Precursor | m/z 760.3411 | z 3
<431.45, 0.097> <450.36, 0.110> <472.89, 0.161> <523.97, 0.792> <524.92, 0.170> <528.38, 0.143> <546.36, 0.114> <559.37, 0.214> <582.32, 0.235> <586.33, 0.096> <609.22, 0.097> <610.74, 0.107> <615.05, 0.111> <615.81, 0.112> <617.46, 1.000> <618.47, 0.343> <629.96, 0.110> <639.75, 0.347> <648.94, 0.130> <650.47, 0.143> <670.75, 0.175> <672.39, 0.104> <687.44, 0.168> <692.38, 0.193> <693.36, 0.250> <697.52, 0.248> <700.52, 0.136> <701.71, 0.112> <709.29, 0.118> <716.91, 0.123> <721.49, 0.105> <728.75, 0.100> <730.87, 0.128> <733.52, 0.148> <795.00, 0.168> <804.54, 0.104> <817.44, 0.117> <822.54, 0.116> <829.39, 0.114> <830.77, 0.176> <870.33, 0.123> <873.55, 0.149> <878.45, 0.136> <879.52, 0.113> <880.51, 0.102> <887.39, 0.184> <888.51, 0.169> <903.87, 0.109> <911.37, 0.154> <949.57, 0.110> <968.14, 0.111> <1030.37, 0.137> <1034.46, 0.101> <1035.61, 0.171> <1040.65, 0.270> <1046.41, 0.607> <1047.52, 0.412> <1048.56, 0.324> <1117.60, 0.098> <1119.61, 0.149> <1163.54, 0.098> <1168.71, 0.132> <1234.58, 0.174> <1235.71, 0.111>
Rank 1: AQEQC[+57.0215]QAAFQAPAWANC[+57.0215]ATR - 0.90
Modifications: carbamidomethylation on C5 and carbamidomethylation on C17
Error: +0.3 ppm
Matched intensity: 35%
Ion assignments: 692.38 (y6), 878.45 (y7), 949.57 (y8), 1046.41 (y9), 523.97 (y9++), 1117.60 (y10), 559.37 (y10++), 1040.65 (y18++), 887.39 (b8), 1034.46 (b9), 617.46 (b11++ or b5), 1047.52 (y9 isotope)

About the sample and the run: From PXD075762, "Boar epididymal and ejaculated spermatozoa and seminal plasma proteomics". Source organism: Sus scrofa domesticus. Conditions of this sample: strain: Pietrain; material: ejaculated spermatozoa; health: mature fertile; fraction: gel band 3; extract: SDS extraction, SDS-PAGE in-gel tryptic digest. For digestion, trypsin was used. Acquisition: CID on LTQ Orbitrap Velos. The fragment scans are low resolution (about ±0.5 m/z).